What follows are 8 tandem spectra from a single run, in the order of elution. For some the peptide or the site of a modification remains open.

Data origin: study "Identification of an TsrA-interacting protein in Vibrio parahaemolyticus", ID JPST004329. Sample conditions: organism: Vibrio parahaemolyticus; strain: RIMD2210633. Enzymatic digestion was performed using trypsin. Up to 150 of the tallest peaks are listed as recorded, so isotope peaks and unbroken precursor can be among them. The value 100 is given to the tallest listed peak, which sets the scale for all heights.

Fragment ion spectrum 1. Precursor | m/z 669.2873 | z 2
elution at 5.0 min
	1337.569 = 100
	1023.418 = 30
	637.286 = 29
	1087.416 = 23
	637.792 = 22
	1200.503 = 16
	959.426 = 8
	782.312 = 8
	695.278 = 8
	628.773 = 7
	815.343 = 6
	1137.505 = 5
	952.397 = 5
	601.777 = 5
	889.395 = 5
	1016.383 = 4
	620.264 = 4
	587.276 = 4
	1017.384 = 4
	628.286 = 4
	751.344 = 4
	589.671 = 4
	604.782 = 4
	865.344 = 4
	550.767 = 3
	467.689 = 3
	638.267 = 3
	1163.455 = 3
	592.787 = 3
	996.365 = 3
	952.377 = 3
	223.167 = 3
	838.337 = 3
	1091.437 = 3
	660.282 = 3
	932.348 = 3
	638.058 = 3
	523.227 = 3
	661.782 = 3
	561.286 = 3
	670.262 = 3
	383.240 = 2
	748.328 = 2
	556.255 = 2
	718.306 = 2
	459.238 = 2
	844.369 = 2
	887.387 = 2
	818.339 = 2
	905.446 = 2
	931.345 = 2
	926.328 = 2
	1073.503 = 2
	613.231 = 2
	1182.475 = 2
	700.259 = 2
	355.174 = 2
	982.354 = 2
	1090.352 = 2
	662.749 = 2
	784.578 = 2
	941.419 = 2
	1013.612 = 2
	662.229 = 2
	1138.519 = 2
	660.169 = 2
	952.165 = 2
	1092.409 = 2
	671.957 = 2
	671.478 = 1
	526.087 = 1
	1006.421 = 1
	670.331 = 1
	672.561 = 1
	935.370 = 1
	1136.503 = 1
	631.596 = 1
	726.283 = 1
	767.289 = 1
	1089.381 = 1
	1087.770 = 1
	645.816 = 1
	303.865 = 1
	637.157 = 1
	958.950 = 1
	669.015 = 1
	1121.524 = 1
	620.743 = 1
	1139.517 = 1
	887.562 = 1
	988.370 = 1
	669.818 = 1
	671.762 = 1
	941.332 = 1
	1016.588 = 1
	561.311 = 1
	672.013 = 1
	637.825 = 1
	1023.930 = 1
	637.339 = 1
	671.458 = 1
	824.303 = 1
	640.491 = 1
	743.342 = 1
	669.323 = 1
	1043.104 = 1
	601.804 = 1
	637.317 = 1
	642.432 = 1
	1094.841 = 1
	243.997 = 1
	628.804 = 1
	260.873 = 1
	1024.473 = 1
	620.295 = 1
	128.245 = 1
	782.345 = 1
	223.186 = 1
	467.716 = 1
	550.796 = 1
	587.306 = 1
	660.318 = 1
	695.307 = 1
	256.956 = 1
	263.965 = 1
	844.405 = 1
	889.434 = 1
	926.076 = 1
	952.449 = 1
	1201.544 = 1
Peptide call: HLASM[Oxidation]SGDSNM[Oxidation]R [99%]
Formula: C50H84N18O21S2
Precursor error: +7.5 ppm
Matched intensity: 61%
Observed mass: 1336.560 Da
Order not shown by the fragments: S4-M5, S9-M11
Peak annotations: {"523.23": "y4", "556.26": "b5", "637.29": "precursor-CH4SO^2", "637.79": "precursor-CH4SO^2 isotope", "638.27": "y5", "660.28": "precursor-H2O^2", "695.28": "y6", "751.34": "b8-CH4SO", "782.31": "y7", "815.34": "b8", "865.34": "y8-CH4SO", "952.38": "y9-CH4SO", "1016.38": "y9", "1017.38": "y9 isotope", "1023.42": "y10-CH4SO", "1087.42": "y10", "1136.50": "y11-CH4SO", "1163.46": "b11", "1182.48": "y11-H2O", "1200.50": "y11", "1337.57": "precursor"}

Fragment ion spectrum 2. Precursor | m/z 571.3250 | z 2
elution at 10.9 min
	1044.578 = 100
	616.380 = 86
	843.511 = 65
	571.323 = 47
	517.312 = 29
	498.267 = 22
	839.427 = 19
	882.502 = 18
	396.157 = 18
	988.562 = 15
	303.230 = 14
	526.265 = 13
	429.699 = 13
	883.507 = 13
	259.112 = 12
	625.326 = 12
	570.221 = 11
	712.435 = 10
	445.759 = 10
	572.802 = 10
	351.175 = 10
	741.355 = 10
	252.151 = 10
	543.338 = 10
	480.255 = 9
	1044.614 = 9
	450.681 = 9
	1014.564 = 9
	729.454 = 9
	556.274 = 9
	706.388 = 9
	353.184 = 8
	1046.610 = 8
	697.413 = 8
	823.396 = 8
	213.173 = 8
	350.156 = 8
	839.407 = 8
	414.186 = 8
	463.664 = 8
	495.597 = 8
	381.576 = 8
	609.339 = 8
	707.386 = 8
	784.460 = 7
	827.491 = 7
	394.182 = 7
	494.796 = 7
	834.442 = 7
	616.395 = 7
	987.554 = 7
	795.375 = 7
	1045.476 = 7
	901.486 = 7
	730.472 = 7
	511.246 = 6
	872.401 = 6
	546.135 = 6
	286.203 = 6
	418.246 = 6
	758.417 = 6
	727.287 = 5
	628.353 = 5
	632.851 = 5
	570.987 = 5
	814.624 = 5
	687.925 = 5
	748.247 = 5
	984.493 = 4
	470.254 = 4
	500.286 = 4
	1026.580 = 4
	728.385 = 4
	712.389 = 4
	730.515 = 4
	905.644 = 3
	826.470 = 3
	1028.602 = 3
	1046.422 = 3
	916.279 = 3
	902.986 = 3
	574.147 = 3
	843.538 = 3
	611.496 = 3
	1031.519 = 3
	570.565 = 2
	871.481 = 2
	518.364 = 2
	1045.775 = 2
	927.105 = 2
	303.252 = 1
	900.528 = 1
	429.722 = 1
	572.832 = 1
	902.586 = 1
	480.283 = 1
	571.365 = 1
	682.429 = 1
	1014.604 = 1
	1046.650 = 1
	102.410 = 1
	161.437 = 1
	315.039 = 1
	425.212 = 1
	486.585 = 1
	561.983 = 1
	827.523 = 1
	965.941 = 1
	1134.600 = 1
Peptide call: not identified
Observed mass: 1140.635 Da

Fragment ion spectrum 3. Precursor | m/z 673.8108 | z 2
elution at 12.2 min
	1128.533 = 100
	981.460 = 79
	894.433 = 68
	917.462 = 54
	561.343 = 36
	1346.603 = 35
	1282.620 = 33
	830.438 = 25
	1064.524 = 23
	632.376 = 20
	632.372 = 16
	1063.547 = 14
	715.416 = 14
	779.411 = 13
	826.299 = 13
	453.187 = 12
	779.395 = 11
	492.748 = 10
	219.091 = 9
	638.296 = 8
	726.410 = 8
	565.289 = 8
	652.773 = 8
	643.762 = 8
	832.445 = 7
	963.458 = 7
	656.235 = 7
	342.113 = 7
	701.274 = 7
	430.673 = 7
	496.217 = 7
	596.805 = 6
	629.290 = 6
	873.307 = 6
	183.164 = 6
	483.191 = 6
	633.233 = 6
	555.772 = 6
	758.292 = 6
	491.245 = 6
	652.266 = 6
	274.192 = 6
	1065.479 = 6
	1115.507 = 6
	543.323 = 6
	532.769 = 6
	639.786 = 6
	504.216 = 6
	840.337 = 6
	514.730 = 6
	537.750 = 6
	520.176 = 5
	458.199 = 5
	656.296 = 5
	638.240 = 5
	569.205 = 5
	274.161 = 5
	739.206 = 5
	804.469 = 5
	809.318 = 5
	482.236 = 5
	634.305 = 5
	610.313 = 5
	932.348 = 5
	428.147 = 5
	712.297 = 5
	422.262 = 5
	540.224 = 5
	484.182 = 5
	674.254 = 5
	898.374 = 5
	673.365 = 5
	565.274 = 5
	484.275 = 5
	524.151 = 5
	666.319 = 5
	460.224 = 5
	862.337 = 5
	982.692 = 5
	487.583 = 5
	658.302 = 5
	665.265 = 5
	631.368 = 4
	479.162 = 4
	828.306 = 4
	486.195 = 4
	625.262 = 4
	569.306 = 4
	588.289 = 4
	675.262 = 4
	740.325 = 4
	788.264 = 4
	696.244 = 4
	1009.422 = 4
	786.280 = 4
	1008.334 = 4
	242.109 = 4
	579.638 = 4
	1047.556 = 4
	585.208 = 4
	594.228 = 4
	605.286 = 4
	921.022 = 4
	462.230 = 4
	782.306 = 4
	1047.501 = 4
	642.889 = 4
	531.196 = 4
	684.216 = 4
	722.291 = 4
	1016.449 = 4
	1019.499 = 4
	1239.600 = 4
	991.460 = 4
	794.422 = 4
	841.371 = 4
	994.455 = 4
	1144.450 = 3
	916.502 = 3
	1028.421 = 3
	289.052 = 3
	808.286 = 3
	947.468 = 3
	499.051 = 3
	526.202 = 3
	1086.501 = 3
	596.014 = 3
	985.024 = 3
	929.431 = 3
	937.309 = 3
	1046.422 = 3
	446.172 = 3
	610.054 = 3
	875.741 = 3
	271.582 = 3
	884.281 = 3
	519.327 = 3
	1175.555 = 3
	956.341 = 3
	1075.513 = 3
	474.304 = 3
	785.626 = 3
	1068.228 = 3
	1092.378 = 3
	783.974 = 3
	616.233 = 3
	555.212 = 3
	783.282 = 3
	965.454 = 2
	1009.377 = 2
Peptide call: none found
Observed mass: 1345.607 Da

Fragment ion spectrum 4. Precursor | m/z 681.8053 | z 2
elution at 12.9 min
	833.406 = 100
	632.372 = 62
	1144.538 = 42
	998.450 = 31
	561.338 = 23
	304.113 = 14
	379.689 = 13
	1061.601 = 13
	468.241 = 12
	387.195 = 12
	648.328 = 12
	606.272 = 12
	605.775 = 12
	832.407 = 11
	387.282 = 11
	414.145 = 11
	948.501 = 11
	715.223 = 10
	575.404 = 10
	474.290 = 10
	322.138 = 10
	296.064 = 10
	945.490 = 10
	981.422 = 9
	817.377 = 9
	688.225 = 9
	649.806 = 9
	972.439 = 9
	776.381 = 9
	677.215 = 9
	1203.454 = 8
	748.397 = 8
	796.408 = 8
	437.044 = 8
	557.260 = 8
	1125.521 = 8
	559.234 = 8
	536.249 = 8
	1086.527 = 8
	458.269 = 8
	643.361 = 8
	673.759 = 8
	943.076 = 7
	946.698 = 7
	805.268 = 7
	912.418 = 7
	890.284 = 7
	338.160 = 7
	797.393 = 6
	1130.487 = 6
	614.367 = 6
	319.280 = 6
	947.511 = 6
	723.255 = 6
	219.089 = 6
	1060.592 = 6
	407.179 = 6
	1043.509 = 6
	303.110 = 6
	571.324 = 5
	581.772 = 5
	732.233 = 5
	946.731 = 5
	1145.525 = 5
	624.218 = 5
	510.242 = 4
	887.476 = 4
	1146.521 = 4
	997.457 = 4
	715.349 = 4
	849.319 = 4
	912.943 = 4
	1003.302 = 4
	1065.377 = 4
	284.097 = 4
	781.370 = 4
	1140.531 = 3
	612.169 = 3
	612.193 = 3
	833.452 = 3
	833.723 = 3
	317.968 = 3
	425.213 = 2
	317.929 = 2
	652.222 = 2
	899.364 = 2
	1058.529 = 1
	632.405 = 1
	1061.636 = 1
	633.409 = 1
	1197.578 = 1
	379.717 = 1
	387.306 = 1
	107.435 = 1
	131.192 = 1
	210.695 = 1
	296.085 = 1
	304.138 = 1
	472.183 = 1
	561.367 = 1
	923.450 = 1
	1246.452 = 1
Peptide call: no reliable match
Observed mass: 1361.596 Da

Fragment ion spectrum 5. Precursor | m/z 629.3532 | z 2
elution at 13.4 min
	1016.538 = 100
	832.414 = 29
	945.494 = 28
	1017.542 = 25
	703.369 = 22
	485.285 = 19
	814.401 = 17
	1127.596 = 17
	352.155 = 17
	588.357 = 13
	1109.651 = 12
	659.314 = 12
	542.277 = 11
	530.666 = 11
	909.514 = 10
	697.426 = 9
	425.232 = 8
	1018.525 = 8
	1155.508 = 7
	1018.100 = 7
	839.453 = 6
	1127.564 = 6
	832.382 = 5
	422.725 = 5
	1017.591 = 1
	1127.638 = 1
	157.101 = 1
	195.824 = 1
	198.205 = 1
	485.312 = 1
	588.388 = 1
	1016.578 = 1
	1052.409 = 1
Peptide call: IQALEDSVNLR [95%]
Formula: C53H92N16O19
Precursor error: +15.4 ppm
Matched intensity: 58%
Observed mass: 1256.692 Da
Order not shown by the fragments: I1-Q2, S7-R11
Peak annotations: {"588.36": "y5", "703.37": "y6", "814.40": "y7-H2O", "832.41": "y7", "945.49": "y8", "1016.54": "y9", "1017.54": "y9 isotope", "1127.56": "y10-NH3"}

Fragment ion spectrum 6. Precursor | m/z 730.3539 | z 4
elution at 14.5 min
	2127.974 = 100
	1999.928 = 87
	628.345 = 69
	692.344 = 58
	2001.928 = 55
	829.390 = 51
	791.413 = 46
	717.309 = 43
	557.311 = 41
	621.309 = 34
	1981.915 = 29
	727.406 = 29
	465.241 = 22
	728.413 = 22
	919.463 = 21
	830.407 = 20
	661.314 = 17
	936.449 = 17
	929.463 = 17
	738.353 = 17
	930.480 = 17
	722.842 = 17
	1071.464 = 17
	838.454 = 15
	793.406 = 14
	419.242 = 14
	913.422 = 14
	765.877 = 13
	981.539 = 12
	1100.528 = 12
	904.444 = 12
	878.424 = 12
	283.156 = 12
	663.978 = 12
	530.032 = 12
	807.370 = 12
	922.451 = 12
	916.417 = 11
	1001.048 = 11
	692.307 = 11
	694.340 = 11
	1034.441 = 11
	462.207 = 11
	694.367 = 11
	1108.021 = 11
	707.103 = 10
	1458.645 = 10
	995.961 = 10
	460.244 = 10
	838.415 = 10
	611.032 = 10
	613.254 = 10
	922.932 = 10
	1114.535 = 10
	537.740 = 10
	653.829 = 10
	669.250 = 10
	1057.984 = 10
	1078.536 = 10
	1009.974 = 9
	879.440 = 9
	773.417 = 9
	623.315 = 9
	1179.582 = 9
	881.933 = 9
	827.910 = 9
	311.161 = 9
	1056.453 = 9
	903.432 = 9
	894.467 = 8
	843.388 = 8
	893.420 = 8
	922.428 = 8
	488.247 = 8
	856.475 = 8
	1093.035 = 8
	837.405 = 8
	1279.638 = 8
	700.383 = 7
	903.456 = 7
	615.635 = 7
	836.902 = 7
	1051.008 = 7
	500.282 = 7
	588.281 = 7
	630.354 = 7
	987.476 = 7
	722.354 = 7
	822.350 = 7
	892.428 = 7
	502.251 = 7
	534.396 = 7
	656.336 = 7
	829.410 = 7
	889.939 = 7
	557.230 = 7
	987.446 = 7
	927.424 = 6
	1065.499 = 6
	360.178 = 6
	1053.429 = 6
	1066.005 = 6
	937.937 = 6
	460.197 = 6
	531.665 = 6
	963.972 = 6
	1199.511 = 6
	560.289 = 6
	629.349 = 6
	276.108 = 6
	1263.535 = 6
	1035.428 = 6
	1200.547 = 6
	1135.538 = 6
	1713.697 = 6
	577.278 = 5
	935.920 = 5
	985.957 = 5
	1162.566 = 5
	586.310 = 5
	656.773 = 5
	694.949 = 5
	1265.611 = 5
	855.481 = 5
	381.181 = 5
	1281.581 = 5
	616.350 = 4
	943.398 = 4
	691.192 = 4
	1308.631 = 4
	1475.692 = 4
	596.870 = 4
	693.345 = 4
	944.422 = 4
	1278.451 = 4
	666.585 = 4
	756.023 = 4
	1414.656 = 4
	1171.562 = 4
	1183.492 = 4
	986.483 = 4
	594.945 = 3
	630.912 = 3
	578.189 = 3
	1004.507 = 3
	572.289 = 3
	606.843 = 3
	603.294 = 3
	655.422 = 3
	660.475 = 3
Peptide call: MRHYEIVFMVHPDQSEQVAGM[Oxidation]IER [90%]
Formula: C126H196N36O38S3
Precursor error: +6.6 ppm
Matched intensity: 41%
Observed mass: 2917.386 Da
Order not shown by the fragments: M1-Y4, F8-V10, P12-Q14, S15-E16, G20-R24
Peak annotations: {"311.16": "y5^2", "460.24": "y8^2", "465.24": "b7^2", "500.28": "y4-CH4SO", "557.31": "y5-CH4SO", "588.28": "b4", "603.29": "y5-H2O", "621.31": "y5", "628.35": "y6-CH4SO", "629.35": "y6-CH4SO isotope", "653.83": "b10^2", "663.98": "y17^3", "692.34": "y6", "693.35": "y6 isotope", "717.31": "b5", "722.35": "b11^2", "738.35": "y13^2", "773.42": "y7-H2O", "791.41": "y7", "830.41": "b6", "892.43": "b14^2", "913.42": "y16-NH3^2", "919.46": "y8", "927.42": "b15-NH3^2", "929.46": "b7", "1093.04": "y19-NH3^2", "1135.54": "y10", "1458.65": "y13-NH3", "1475.69": "y13", "1981.92": "b16-H2O", "1999.93": "b16", "2127.97": "b17"}

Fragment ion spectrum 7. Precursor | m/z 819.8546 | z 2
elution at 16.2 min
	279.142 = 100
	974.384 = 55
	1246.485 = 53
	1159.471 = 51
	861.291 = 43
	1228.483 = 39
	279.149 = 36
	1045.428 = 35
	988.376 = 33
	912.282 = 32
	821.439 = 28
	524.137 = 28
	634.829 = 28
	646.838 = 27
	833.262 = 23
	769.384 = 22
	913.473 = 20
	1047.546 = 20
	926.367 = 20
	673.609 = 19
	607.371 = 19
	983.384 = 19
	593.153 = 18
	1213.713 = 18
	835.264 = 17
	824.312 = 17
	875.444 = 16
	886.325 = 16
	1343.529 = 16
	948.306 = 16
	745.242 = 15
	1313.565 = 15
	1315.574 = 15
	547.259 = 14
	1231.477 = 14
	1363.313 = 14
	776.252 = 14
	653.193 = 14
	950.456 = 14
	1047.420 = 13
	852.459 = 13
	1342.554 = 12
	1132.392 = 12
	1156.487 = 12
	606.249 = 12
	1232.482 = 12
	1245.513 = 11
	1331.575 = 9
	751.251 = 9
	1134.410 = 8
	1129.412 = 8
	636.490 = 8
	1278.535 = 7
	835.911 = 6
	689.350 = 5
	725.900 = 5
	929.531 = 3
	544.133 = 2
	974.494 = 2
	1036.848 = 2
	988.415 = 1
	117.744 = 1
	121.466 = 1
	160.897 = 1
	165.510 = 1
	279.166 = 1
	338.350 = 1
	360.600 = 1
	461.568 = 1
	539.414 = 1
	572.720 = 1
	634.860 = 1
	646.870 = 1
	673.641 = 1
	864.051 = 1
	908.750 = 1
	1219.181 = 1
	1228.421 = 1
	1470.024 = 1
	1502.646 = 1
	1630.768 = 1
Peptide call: unassigned
Observed mass: 1637.695 Da

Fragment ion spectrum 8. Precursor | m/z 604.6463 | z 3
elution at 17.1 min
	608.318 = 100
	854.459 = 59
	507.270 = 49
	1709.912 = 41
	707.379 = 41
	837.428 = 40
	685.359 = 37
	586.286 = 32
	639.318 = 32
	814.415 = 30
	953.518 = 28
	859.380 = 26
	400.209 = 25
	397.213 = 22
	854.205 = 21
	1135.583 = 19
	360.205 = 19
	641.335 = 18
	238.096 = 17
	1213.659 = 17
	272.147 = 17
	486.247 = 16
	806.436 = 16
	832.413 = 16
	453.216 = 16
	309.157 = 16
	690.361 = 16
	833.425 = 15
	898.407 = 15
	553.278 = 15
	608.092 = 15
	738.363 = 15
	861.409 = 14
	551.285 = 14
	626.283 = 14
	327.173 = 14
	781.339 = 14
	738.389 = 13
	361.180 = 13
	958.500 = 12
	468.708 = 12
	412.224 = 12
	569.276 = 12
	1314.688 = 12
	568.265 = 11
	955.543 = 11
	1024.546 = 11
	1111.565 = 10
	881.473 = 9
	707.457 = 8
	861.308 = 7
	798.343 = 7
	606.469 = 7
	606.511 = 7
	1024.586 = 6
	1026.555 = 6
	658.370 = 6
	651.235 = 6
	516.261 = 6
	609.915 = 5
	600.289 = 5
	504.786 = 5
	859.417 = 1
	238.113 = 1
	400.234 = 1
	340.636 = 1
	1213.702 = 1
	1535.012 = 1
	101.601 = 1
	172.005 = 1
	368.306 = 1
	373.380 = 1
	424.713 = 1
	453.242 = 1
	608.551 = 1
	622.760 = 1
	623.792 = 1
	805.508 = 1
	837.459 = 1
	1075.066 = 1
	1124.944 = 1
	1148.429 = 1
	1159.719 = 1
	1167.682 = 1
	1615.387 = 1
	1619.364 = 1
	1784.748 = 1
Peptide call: AMAPGATTSAVFVTFANR [90%]
Formula: C80H126N22O24S
Precursor error: +7.4 ppm
Matched intensity: 32%
Observed mass: 1810.917 Da
Order not shown by the fragments: A1-T7, T8-S9, A16-R18
Peak annotations: {"360.21": "y3", "507.27": "y4", "600.29": "b7", "608.32": "y5", "690.36": "y6-NH3", "707.38": "y6", "837.43": "y7-NH3", "854.46": "y7", "859.42": "b10", "953.52": "y8", "1024.55": "y9"}